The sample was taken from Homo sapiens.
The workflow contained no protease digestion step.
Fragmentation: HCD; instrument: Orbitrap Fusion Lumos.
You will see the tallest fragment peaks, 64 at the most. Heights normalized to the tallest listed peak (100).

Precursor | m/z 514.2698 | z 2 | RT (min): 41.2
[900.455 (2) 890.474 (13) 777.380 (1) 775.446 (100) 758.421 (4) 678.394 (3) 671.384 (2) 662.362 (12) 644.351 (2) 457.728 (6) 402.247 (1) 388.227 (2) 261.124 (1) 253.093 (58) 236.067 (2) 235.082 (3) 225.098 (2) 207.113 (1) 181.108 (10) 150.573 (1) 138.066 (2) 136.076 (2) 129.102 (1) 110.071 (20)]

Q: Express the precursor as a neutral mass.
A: That works out to 1026.525 Da: (m/z − 1.00728) × 2.

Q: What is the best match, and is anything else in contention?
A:
#1 HDPYINRI (confidence 99%)

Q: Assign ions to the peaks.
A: 110.071 Imm-H | 136.076 Imm-Y | 225.098 a_2 | 235.082 b_2-H2O | 253.093 b_2 | 261.124 int(PY) | 388.227 y_6++ | 402.247 y_3 | 644.351 int(PYINR) | 678.394 y_5 | 758.421 y_6-NH3 | 775.446 y_6 | 890.474 y_7